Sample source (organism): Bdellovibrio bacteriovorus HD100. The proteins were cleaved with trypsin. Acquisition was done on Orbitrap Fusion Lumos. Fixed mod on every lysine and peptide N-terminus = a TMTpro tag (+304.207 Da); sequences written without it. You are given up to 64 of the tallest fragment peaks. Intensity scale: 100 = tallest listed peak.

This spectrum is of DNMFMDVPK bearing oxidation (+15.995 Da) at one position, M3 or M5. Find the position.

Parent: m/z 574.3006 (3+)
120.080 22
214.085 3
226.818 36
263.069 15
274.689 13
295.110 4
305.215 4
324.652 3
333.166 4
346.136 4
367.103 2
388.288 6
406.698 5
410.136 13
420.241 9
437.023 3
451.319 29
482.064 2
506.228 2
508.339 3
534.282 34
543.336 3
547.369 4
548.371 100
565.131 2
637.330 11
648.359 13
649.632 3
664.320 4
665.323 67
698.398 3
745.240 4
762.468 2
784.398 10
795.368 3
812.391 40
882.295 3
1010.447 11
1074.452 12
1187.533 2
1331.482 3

Site = M5; peptide = DNMFM[Oxidation]DVPK. The ion evidence from b3 at 665.323 and b4 at 812.391 matches a modified M5 and not a modification on M3.

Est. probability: 99%
Peak annotations: 451.319: y1; 548.371: y2; 274.689: y2^2; 762.468: y4; 420.241: b1; 534.282: b2; 665.323: b3; 812.391: b4; 1074.452: b6; 795.368: b4-NH3; 1010.447: b6-CH4SO; 637.330: a3; 784.398: a4; 263.069: int M[Oxidation]D; 295.110: int FM[Oxidation]; 410.136: int FM[Oxidation]D; 120.080: imm(F); 305.215: tag ion